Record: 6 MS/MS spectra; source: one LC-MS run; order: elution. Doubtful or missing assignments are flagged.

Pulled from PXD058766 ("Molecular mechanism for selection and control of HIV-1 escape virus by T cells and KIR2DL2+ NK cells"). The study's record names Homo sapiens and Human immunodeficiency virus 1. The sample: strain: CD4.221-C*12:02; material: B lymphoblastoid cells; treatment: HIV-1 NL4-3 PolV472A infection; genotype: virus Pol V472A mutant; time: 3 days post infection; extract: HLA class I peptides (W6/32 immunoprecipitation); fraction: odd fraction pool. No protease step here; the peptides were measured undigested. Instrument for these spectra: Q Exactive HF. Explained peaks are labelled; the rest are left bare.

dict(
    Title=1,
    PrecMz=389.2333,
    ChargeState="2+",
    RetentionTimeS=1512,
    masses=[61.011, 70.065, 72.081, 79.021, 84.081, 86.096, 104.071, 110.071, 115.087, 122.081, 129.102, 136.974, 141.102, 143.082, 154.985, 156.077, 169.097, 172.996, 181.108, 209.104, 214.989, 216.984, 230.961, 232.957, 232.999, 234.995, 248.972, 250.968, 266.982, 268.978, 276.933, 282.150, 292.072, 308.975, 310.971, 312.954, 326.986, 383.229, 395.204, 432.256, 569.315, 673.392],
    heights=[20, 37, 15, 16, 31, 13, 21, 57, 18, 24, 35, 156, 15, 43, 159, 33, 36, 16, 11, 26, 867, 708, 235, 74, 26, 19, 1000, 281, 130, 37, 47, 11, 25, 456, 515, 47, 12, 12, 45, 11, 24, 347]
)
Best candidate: unassigned

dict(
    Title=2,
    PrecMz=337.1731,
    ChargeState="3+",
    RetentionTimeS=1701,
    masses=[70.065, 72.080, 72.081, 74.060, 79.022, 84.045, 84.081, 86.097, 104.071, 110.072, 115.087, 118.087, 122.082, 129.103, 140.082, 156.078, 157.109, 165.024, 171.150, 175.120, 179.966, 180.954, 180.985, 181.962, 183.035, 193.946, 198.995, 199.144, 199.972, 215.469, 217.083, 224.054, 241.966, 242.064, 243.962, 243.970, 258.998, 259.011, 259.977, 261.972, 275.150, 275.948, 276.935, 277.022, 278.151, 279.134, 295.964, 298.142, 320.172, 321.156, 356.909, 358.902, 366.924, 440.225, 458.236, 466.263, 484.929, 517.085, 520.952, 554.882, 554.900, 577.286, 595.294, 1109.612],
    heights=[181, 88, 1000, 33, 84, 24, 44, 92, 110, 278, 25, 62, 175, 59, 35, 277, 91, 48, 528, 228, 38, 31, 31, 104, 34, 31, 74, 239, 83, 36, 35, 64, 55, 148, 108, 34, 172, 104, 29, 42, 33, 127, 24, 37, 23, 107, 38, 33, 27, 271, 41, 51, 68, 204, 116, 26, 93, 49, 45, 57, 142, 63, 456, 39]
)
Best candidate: none found

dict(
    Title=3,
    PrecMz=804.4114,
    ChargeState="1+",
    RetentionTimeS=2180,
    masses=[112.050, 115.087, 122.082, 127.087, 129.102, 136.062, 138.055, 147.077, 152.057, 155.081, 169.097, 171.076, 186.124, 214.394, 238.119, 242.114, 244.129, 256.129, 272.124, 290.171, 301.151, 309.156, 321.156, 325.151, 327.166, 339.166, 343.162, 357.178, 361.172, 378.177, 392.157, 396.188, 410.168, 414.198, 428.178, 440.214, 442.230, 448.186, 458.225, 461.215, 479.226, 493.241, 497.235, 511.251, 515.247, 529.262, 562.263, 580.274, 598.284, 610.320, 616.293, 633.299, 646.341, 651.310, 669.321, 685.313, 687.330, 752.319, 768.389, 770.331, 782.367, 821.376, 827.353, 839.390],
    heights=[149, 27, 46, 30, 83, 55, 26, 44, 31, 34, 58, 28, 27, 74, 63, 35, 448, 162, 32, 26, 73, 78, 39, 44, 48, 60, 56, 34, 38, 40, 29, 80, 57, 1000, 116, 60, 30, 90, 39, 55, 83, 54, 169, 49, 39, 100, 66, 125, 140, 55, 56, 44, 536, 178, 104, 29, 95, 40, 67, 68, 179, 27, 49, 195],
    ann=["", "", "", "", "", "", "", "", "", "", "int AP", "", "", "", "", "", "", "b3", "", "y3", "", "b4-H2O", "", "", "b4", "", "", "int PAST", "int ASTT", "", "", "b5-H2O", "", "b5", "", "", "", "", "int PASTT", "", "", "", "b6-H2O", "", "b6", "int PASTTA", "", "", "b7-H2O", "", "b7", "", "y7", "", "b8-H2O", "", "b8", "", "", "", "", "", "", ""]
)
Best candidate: SAPASTTAV
Estimated confidence: 98%
Monoisotopic mass: 803.4025 Da
Taxon: Homo sapiens

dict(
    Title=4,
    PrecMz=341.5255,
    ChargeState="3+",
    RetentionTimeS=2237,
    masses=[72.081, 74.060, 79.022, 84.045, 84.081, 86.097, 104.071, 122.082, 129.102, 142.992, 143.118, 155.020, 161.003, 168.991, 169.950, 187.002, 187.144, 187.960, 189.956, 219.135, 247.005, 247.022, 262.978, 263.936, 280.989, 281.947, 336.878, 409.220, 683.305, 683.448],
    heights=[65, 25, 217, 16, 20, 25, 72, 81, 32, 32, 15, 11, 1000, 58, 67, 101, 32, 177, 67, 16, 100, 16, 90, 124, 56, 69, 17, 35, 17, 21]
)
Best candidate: none found

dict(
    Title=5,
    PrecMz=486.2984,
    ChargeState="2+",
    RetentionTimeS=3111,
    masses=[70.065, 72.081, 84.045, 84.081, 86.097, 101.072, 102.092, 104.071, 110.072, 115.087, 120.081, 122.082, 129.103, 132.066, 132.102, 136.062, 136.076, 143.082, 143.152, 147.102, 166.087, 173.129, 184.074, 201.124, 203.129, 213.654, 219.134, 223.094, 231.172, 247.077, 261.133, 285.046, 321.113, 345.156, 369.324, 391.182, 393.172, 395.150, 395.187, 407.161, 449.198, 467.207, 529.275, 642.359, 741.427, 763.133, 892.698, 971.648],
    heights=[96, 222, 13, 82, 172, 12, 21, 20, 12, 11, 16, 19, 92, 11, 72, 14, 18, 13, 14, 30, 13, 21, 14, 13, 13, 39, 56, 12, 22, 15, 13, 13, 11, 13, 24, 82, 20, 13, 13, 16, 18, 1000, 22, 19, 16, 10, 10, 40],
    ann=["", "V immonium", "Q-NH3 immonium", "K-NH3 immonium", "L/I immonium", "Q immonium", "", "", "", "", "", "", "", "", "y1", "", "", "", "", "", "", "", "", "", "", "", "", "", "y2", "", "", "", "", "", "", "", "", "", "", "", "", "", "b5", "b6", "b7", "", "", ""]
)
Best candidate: KASQNLVVL
Estimated confidence: 65%
Could also be: KDLREVVL 10%
The evidence is split between these peptides.

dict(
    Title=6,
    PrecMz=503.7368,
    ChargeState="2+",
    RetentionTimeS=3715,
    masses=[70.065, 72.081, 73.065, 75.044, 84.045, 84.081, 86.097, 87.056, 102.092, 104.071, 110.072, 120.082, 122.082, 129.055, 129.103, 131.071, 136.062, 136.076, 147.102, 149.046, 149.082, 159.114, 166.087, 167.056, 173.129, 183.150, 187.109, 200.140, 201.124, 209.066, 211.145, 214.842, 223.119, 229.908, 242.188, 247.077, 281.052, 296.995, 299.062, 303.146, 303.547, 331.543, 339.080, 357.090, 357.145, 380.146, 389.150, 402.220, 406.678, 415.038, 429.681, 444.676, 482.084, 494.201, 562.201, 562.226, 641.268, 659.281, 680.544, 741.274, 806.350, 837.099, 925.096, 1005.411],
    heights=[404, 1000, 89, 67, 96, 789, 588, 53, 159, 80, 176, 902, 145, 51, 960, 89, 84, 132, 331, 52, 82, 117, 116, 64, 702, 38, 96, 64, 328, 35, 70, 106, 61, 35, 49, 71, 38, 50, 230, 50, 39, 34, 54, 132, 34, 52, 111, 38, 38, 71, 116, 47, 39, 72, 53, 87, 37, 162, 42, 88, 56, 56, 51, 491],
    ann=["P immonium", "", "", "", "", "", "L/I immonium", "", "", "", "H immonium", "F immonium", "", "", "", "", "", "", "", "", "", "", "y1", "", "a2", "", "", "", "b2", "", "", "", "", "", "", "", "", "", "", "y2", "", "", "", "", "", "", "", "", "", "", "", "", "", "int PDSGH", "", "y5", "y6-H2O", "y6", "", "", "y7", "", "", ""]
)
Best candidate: SIFPDSGHF
Estimated confidence: 75%